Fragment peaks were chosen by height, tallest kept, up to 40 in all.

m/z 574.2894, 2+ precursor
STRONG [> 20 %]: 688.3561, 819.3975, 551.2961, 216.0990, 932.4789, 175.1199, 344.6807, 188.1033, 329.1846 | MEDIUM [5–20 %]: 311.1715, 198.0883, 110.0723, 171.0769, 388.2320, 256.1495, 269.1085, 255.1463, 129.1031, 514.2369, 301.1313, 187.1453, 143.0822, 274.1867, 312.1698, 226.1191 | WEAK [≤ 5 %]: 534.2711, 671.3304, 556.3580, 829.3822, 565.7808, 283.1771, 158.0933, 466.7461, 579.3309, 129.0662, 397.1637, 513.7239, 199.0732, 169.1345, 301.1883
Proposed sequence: NTLMHYNVR [99%]
Mods: none; Elemental formula: C49H78N16O14S; Precursor error: +3.3 ppm; Intensity explained: 82%; Bonds covered: 7 of 8; Taxon: Homo sapiens; Neutral mass: 1146.564 Da
Assignments: 110.0723 [immonium H], 158.0933 [y1-NH3], 175.1199 [y1], 188.1033 [a2], 198.0883 [b2-H2O], 199.0732 [b2-NH3], 216.0990 [b2], 269.1085 [int MH], 274.1867 [y2], 301.1313 [int HY], 301.1883 [a3], 311.1715 [b3-H2O], 329.1846 [b3], 344.6807 [y5(2+)], 388.2320 [y3], 466.7461 [y7(2+)], 534.2711 [y4-NH3], 551.2961 [y4], 565.7808 [precursor-NH3(2+)], 671.3304 [y5-NH3], 688.3561 [y5], 819.3975 [y6], 932.4789 [y7]

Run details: The sample derives from Homo sapiens. Fragmentation technique: HCD.